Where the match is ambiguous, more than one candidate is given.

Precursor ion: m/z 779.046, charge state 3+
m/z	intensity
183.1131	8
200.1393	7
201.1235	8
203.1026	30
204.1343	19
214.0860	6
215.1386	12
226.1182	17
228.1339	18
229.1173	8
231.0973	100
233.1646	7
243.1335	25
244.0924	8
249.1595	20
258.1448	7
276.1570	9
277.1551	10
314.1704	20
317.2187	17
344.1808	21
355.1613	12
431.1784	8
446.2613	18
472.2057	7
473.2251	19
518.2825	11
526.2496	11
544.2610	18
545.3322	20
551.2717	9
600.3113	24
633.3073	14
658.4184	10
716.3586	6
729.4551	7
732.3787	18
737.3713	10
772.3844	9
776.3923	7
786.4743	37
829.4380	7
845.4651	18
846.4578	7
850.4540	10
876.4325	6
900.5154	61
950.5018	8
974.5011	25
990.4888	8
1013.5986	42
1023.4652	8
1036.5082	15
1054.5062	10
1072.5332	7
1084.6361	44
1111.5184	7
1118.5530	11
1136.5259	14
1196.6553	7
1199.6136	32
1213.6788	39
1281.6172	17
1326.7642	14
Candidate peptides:
  INEDLKEFM[Oxidation]PQEIVDLEEK [fairly confident]
Modified residues: oxidation on M9 | Molecular formula: C102H163N23O37S | Monoisotopic mass: 2334.1301 Da | Backbone bonds with an ion: 11 of 18 | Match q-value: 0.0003 | From protein: Ferredoxin oxidoreductase beta subunit (forB1, O67255) | Precursor neutral mass: 2334.116 Da | Residues the ladder does not order: E3-D4, L5-M9, P10-Q11, E18-K19
Marked peaks:
200.1393 → a2
203.1026 → y3^2
228.1339 → b2
258.1448 → y2-H2O
276.1570 → y2
355.1613 → internal PQE
472.2057 → b4
518.2825 → y4
600.3113 → y10^2
633.3073 → y5
732.3787 → y6
845.4651 → y7
974.5011 → y8
1054.5062 → y17^2
1072.5332 → b9-CH4SO
1111.5184 → y18^2
1136.5259 → b9
1199.6136 → y10

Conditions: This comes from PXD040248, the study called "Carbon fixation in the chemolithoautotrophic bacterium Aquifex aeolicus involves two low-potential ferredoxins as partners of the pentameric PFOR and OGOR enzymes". Species sampled: Aquifex aeolicus. The proteins underwent trypsin digestion. The peptide ions were fragmented by HCD; the mass spectrometer was Q Exactive.